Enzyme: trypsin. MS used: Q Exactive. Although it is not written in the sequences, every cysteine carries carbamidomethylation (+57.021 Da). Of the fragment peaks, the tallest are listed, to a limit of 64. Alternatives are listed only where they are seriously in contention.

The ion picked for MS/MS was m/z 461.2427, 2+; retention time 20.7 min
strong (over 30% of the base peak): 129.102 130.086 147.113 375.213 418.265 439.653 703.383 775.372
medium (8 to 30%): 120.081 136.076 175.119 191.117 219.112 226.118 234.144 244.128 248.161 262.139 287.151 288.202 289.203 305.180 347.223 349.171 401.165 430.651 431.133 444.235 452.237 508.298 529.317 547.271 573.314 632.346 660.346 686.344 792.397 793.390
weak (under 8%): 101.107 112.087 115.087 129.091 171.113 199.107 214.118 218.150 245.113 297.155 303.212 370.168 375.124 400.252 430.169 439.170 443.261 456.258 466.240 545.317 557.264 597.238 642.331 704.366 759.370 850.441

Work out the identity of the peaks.
y1 at 147.113, y2 at 262.139, y3 at 349.171, y5 at 547.271, y7 at 850.441, b2 at 219.112, b3 at 375.213, b5 at 573.314, b6 at 660.346, b7 at 775.372, y1-18 at 129.102, y1-17 at 130.086, y2-18 at 244.128, y2-17 at 245.113, y6-17 at 686.344, b6-18 at 642.331, a2 at 191.117, a5 at 545.317, parent-18^2+ at 452.237, int(PT-28) at 171.113, int(PT) at 199.107, int(PTSD) at 401.165, Imm-K at 101.107, Imm-R-17 at 112.087, Imm-F at 120.081

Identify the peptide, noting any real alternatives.
AFRPTSDK (firm, 99%)

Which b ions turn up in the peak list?
b2, b3, b5, b6 and b7.

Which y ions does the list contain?
y1, y2, y3, y5 and y7.

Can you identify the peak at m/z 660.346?
At m/z 660.346: b6, corresponding to the first 6 residues (AFRPTS), charge 1+.